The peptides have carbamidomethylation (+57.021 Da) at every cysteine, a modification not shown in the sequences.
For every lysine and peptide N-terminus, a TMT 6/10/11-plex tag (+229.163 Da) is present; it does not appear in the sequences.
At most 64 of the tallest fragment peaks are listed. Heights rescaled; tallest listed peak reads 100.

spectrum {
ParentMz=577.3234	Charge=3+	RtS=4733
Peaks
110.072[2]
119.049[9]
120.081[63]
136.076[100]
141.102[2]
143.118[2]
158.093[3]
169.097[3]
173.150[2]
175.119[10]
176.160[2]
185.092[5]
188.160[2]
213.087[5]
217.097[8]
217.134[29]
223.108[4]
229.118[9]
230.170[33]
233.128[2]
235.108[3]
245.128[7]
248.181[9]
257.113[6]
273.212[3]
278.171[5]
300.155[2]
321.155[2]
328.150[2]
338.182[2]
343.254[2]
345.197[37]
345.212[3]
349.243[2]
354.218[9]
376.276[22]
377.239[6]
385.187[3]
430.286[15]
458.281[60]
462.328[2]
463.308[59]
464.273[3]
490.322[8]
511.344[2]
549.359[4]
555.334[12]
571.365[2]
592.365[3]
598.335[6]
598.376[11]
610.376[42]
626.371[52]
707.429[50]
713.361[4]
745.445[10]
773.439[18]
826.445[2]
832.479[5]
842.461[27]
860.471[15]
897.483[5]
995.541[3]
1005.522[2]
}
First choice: DLPAFSYPFSK
Probability: 99%
Modified residues: only the fixed ones; Formula: C78[13C]8H126N14[15N]2O21; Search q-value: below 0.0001; Taxon: Synechococcus elongatus; Neutral mass: 1728.948 Da; Order not shown by the fragments: none
Peak identities: 120.081 (imm(F)) | 136.076 (imm(Y)) | 141.102 (PA-CO internal) | 169.097 (PA internal) | 217.097 (FS-H2O internal) | 217.134 (PF-CO internal) | 230.170 (intact tag) | 235.108 (FS internal) | 245.128 (PF internal) | 345.197 (b1+) | 345.212 (y4-H2O++) | 354.218 (y4++) | 376.276 (y1+) | 430.286 (a2+) | 458.281 (b2+) | 463.308 (y2+) | 555.334 (b3+) | 592.365 (y3-H2O+) | 598.376 (a4+) | 610.376 (y3+) | 626.371 (b4+) | 707.429 (y4+) | 745.445 (a5+) | 773.439 (b5+) | 832.479 (a6+) | 842.461 (b6-H2O+) | 860.471 (b6+) | 1005.522 (b7-H2O+)

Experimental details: The sample derives from Synechococcus elongatus PCC 7942 = FACHB-805. Conditions of this sample: strain: PCC 7942. Digest: trypsin. The measurements were made on Q Exactive HF.